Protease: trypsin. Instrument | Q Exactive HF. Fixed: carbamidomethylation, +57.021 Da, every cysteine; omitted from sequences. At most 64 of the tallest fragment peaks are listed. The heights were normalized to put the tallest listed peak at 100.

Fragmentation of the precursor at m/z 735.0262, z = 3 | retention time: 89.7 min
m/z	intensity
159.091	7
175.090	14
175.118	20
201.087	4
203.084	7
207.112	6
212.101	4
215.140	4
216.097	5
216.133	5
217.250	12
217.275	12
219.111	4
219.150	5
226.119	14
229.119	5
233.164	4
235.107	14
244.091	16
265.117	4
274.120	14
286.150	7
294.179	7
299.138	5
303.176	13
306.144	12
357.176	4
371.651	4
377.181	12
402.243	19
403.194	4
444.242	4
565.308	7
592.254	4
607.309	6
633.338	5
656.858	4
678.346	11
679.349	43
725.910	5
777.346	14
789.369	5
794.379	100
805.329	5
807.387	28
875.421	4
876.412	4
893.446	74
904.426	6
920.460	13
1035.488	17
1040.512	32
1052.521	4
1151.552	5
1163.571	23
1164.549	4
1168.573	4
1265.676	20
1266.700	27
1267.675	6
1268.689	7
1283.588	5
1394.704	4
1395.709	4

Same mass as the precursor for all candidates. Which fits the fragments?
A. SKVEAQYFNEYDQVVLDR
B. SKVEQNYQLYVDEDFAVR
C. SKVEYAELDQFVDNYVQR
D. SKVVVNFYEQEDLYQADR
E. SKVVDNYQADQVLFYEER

Answer: C, SKVEYAELDQFVDNYVQR.

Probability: 99%
Fragment annotation: y1 at 175.118; y2 at 303.176; y3 at 402.243; y4 at 565.308; y5 at 679.349; y6 at 794.379; y7 at 893.446; y8 at 1040.512; y9 at 1168.573; y10 at 1283.588; b2 at 216.133; b4 at 444.242; b5 at 607.309; b6 at 678.346; b7 at 807.387; b8 at 920.460; b9 at 1035.488; b10 at 1163.571; y2-NH3 at 286.150; y6-NH3 at 777.346; y7-H2O at 875.421; y7-NH3 at 876.412; y9-NH3 at 1151.552; b7-H2O at 789.369; internal AE at 201.087; internal YA-CO at 207.112; internal DQ-CO at 216.097; internal VE at 229.119; internal YA at 235.107; internal DQ at 244.091; internal LDQ at 357.176; internal NYV at 377.181